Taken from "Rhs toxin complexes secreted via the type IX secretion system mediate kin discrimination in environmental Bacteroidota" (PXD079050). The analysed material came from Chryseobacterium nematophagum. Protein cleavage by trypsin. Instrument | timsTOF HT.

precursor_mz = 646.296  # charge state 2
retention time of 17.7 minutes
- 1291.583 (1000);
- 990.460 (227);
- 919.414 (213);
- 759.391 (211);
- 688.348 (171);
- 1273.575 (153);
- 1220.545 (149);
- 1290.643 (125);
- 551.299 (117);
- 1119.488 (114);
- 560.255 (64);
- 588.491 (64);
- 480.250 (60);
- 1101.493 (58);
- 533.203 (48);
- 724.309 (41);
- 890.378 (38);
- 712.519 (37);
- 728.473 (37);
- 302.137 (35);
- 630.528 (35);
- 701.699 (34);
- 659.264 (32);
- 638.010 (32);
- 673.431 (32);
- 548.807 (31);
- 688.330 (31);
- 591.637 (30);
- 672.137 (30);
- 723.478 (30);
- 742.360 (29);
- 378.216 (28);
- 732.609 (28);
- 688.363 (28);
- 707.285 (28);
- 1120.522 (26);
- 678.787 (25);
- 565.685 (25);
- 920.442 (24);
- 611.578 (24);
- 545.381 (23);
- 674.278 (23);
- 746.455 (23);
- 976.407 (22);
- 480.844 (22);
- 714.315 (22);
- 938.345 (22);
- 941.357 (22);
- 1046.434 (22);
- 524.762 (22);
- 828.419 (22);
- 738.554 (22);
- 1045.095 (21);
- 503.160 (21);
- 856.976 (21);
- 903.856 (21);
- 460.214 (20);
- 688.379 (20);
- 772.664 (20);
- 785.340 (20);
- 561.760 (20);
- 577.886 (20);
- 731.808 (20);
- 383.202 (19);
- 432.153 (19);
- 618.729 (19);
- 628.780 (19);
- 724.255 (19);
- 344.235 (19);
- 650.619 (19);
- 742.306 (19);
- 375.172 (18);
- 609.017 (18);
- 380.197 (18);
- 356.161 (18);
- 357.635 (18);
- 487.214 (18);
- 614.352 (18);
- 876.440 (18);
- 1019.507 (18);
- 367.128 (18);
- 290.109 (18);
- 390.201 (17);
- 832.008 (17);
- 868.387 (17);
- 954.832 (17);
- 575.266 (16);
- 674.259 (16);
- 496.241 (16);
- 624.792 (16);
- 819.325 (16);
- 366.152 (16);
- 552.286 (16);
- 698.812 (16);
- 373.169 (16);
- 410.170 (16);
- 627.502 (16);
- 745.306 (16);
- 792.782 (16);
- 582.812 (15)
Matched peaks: 302.137 is b3, 373.169 is b4, 380.197 is y7++, 432.153 is int EAC(cam)A, 460.214 is y8++, 480.250 is y4, 487.214 is y9-NH3++, 533.203 is b5, 551.299 is y5, 560.255 is y10++, 688.348 is y6, 742.360 is y7-NH3, 759.391 is y7, 919.414 is y8, 990.460 is y9, 1046.434 is b10, 1101.493 is y10-H2O, 1119.488 is y10, 1220.545 is y11, 1291.583 is p
Candidate: ATEAC(cam)AHAYAAR, probability 0.99
Molecular formula: C53H82N18O18S; Monoisotopic mass: 1290.5775 Da; Explained intensity: 56%; Bonds covered: 9 of 11; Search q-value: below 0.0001; Measured neutral mass: 1290.577 Da; Order not fixed by the main ion series: Y9-A10, A11-R12